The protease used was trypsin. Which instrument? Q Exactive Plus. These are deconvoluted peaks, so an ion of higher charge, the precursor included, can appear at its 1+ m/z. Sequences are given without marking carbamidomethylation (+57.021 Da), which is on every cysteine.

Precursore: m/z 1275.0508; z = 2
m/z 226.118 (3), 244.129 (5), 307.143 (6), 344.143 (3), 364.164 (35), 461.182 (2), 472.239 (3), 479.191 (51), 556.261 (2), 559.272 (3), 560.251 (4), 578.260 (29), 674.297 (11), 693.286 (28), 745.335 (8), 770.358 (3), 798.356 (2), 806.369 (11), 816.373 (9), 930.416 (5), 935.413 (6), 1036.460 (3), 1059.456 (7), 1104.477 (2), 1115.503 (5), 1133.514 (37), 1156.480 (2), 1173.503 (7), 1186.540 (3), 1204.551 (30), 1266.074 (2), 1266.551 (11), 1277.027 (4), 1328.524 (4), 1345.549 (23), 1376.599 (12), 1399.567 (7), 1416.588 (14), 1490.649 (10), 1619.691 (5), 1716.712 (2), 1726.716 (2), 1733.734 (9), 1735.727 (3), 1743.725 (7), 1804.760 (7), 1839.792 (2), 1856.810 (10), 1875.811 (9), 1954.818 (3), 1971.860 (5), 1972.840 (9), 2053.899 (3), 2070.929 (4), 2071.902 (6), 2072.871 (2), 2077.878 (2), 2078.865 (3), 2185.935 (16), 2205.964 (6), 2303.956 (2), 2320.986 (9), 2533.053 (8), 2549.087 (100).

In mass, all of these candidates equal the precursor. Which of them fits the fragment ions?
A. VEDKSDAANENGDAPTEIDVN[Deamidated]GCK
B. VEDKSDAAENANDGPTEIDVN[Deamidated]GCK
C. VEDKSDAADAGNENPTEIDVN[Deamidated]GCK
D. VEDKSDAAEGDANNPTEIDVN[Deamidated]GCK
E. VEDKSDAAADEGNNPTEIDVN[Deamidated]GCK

A

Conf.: 99%
Ions assigned: 2549.087 -> precursor | 479.191 -> y4 | 1133.514 -> y10 | 364.164 -> y3 | 1204.551 -> y11 | 578.260 -> y5 | 693.286 -> y6 | 1345.549 -> b13 | 2185.935 -> b21 | 1416.588 -> b14 | 1376.599 -> y13 | 806.369 -> y7 | 674.297 -> b6 | 1490.649 -> y14 | 1856.810 -> b18 | 1733.734 -> y16 | 816.373 -> b8 | 2320.986 -> y22 | 1875.811 -> y18 | 1972.840 -> b19 M+1 | 745.335 -> b7 | 1399.567 -> b14-NH3 | 1804.760 -> y17 | 1059.456 -> b10 | 1743.725 -> b17 | 1173.503 -> b11 | 2071.902 -> b20 M+1 | 2205.964 -> y21 | 307.143 -> y2 | 935.413 -> y8 | 244.129 -> internal-DK | 1619.691 -> y15 | 930.416 -> b9 | 1971.860 -> b19 | 1115.503 -> y10-H2O | 1328.524 -> b13-NH3 | 2070.929 -> b20 | 2078.865 -> y20 M+1 | 472.239 -> b4 | 1186.540 -> y11-H2O | 559.272 -> b5 | 2053.899 -> b20-NH3 | 1954.818 -> b19-NH3 | 344.143 -> b3 | 1036.460 -> y9 | 1726.716 -> b17-NH3 | 1156.480 -> b11-NH3 | 1716.712 -> y16-NH3 | 461.182 -> y4-H2O | 556.261 -> internal-PTEID | 1839.792 -> b18-NH3 | 2077.878 -> y20 | 798.356 -> b8-H2O | 2303.956 -> y22-NH3